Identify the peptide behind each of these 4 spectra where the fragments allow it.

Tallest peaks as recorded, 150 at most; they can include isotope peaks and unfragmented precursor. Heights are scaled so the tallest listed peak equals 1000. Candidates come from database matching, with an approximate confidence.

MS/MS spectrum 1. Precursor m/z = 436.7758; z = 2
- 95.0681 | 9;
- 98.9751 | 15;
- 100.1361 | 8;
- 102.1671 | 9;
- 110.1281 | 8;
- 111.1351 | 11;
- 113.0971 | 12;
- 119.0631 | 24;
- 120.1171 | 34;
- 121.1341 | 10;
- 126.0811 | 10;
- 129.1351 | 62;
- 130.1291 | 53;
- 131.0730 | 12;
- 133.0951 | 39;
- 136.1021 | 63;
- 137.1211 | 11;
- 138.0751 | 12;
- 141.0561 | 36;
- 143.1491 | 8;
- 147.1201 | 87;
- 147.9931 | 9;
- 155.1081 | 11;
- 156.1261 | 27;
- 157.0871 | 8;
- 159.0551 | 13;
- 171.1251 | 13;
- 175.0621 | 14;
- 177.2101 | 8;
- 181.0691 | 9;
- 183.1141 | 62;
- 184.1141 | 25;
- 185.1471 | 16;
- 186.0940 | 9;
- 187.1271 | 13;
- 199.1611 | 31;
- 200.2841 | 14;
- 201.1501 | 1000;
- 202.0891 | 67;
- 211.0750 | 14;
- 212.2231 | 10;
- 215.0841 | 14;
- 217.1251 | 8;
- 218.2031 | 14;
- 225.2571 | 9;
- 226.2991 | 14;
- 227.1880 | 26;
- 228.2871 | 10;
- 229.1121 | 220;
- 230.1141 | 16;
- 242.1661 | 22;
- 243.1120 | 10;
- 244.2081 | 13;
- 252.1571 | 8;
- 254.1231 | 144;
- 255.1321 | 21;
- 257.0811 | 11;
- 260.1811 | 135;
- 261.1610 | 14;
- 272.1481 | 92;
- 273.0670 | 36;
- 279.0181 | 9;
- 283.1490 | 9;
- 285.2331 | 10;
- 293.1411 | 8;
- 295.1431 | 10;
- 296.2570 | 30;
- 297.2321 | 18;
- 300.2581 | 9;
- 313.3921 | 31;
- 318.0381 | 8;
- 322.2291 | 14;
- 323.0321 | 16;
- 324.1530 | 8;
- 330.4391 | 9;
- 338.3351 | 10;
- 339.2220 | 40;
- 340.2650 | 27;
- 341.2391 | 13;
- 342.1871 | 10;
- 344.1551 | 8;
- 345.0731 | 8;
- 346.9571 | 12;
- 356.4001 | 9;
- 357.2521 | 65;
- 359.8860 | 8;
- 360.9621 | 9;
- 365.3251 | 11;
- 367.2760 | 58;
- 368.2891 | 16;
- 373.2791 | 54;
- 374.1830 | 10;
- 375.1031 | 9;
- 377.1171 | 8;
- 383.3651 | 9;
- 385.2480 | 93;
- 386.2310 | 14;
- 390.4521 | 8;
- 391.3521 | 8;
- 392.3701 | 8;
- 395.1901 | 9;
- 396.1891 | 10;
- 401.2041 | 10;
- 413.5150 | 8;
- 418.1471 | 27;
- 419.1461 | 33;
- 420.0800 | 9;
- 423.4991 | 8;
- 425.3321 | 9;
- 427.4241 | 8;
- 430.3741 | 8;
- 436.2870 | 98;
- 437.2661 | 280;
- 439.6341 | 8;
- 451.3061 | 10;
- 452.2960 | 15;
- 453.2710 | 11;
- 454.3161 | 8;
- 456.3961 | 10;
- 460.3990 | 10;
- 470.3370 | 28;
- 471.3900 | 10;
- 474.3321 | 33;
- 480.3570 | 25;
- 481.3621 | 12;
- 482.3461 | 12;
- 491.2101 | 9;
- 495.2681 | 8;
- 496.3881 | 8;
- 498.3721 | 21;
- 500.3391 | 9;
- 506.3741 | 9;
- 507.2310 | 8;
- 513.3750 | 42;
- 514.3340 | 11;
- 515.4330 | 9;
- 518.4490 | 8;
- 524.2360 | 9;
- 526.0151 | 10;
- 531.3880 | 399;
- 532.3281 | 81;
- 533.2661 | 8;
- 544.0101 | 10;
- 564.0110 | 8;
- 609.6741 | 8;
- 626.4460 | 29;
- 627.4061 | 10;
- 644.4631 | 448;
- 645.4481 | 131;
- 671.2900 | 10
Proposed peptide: DLIGTILK
Chance of being right: 0.90
Fragment annotation: b2 229.1121; y3 373.2791; y4 474.3321; y6-H2O 626.4460; b2 isotope 230.1141; y5-NH3 514.3340; y6-NH3 627.4061

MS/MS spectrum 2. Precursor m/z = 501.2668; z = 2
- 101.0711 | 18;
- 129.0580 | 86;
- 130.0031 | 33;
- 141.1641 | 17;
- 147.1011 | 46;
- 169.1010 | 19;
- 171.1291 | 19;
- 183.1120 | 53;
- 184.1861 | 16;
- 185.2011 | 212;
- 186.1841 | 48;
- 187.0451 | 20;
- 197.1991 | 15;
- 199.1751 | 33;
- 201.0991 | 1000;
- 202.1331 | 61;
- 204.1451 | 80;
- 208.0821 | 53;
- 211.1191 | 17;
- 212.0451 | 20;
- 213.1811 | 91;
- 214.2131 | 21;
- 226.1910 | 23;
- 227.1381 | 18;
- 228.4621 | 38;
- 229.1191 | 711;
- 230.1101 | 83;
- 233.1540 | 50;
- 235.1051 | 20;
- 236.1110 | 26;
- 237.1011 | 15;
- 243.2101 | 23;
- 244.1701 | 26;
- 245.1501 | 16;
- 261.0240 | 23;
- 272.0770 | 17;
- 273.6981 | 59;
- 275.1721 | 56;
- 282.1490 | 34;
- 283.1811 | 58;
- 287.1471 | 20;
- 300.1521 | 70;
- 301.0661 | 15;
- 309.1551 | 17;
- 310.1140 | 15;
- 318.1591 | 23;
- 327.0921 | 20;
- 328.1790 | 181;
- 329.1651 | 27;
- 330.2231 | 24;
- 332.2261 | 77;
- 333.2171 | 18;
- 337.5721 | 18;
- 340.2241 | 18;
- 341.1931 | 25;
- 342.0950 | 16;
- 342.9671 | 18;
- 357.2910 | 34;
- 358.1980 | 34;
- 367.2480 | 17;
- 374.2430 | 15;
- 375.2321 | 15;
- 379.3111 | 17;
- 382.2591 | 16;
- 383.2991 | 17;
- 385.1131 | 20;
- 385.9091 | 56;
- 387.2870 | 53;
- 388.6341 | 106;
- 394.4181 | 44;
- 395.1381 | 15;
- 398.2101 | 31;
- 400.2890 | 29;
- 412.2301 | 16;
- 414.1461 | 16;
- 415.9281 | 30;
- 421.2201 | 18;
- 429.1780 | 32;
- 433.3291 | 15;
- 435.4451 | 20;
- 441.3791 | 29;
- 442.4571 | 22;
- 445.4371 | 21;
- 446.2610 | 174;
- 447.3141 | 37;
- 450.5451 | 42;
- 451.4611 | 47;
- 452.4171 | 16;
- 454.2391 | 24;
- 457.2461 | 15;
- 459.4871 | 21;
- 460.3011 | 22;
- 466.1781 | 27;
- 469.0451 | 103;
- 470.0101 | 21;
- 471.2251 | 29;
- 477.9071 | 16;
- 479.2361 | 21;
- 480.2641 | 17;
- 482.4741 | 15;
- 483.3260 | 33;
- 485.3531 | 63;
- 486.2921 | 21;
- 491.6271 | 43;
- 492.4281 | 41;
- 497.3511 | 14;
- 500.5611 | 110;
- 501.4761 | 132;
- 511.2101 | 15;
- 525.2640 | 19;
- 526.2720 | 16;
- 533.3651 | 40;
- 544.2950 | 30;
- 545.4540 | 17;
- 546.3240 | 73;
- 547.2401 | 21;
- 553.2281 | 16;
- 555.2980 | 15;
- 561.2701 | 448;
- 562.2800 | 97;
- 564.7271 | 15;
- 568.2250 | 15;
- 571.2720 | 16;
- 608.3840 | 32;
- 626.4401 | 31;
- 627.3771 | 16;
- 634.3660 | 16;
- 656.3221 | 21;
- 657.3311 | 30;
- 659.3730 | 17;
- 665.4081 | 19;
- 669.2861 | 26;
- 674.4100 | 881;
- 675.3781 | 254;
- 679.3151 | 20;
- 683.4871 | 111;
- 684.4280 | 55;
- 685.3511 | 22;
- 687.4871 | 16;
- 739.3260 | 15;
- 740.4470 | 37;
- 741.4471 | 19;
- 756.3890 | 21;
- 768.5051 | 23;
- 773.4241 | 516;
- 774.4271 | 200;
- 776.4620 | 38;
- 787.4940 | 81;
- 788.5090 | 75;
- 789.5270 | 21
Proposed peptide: DLVIDNGAGK
Chance of being right: 0.90
Fragment annotation: b2 229.1191; y8 773.4241; y6 561.2701; y8 isotope 774.4271; b3 328.1790; y6 isotope 562.2800; y3 275.1721; y7-NH3 657.3311; y7-NH3++ 329.1651; y8-NH3 756.3890; y7-H2O 656.3221

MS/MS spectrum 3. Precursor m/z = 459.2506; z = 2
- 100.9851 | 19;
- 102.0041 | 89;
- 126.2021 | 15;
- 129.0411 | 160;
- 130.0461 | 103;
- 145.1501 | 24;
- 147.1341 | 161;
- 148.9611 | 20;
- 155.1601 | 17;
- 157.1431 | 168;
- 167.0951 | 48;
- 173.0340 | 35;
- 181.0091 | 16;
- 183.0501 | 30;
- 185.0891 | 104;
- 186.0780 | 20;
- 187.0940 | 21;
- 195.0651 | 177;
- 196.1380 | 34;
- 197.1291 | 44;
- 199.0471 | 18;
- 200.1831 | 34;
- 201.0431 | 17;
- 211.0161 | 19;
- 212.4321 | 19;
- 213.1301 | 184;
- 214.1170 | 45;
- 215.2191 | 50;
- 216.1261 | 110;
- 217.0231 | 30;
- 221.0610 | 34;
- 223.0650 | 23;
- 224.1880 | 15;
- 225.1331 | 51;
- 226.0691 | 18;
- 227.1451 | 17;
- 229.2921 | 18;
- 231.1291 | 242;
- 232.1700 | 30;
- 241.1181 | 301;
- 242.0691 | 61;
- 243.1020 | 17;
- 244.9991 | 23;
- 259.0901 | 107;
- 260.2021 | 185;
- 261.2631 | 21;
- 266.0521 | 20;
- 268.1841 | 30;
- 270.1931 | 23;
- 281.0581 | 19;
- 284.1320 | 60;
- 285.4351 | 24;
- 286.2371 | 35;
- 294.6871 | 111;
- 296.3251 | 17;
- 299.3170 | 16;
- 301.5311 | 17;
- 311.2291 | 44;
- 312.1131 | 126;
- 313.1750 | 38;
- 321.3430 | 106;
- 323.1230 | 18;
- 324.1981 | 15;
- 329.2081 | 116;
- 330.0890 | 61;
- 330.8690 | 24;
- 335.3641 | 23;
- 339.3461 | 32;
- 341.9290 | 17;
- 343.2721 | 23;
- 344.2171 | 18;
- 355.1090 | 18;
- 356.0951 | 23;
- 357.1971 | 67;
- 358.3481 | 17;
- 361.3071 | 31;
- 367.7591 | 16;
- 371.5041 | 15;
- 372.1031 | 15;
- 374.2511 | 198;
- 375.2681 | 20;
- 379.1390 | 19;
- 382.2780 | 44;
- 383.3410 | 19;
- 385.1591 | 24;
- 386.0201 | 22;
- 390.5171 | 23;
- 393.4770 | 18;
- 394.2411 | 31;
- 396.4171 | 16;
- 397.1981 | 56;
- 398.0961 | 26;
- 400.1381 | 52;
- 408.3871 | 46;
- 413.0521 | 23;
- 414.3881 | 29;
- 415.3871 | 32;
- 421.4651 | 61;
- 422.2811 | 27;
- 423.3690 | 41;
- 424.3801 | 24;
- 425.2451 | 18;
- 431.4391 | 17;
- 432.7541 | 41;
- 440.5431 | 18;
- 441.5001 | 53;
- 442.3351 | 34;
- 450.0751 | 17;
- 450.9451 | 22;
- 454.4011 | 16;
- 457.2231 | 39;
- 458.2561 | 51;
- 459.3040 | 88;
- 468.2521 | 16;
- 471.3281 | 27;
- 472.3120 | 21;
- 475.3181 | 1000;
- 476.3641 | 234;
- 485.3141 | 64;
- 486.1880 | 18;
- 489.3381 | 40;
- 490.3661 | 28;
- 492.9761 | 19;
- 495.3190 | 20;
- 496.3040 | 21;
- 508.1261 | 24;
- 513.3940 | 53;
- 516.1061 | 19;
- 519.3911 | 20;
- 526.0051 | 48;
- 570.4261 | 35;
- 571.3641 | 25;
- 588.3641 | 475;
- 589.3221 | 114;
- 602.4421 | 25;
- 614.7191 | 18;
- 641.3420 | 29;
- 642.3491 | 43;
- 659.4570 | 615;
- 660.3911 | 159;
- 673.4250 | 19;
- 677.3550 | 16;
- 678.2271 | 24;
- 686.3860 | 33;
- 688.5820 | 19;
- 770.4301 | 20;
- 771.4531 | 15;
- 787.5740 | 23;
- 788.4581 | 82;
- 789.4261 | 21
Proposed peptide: EEALTNLK
Chance of being right: 0.99
Fragment annotation: y5 588.3641; y3 374.2511; y2 260.2021; b3-H2O 312.1131; y5++ 294.6871; b2 259.0901; y7 788.4581; y5-NH3 571.3641; y7-H2O 770.4301; y7-NH3 771.4531

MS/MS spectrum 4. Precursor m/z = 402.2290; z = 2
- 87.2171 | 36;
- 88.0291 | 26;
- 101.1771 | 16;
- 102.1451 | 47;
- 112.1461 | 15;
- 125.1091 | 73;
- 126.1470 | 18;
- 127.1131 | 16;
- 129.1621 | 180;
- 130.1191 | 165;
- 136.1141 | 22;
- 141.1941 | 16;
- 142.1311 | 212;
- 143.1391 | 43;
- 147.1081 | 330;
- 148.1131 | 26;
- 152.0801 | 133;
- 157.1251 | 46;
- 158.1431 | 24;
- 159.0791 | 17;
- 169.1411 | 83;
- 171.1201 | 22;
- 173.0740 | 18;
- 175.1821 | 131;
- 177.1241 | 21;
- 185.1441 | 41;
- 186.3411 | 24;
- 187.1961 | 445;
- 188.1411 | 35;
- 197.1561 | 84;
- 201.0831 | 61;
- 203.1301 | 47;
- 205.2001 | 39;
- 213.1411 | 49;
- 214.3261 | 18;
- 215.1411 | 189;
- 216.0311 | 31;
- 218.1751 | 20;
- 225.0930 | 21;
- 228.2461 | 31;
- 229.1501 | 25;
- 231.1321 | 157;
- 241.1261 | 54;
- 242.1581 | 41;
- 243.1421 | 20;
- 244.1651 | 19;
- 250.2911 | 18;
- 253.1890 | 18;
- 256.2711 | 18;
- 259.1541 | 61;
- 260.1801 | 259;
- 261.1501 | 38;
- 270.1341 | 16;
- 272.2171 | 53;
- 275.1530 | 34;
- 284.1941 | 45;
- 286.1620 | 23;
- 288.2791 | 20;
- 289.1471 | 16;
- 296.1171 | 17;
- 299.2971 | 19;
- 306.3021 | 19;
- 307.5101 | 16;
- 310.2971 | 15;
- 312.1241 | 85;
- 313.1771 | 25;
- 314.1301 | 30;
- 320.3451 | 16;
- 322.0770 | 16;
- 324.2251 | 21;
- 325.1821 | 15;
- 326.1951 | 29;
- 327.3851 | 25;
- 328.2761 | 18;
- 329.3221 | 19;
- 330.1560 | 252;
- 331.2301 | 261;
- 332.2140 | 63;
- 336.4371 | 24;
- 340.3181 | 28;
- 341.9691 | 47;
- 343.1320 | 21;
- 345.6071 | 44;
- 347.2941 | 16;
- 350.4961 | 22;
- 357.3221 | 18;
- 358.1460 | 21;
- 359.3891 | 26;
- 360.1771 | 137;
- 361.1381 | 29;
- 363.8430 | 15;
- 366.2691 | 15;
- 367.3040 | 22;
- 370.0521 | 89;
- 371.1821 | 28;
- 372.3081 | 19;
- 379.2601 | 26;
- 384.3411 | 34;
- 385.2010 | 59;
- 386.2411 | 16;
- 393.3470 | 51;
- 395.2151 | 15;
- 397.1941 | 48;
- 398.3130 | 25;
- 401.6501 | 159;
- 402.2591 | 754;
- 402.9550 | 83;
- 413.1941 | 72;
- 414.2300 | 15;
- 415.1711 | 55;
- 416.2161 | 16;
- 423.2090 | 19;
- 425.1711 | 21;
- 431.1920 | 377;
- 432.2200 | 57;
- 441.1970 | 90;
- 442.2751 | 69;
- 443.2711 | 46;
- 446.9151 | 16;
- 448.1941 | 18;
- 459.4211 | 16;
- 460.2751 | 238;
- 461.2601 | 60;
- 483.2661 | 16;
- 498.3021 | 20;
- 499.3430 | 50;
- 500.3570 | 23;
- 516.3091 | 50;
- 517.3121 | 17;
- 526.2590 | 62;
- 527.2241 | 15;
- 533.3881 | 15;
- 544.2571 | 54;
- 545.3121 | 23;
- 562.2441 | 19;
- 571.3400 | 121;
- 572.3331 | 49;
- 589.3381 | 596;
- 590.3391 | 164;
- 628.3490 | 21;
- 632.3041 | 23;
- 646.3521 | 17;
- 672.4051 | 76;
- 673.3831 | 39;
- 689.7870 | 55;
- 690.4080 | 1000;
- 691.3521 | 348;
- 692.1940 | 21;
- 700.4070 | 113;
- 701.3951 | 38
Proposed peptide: LTEEAIK
Chance of being right: 0.80
Other possibilities: another sequence or form (0.20)
Fragment annotation: y5 589.3381; y1 147.1081; y3 331.2301; y4 460.2751; b2 215.1411; y5 isotope 590.3391; y4-H2O 442.2751; b5-H2O 526.2590; b5 544.2571; y1 isotope 148.1131; y5-H2O++ 286.1620

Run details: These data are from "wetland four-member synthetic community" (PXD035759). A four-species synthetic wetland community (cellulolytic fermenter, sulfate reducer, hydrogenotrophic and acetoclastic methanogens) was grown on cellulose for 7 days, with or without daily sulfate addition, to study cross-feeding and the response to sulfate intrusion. The proteins were cleaved with trypsin. Instrument used: LTQ Orbitrap Elite. Fragmentation used: HCD.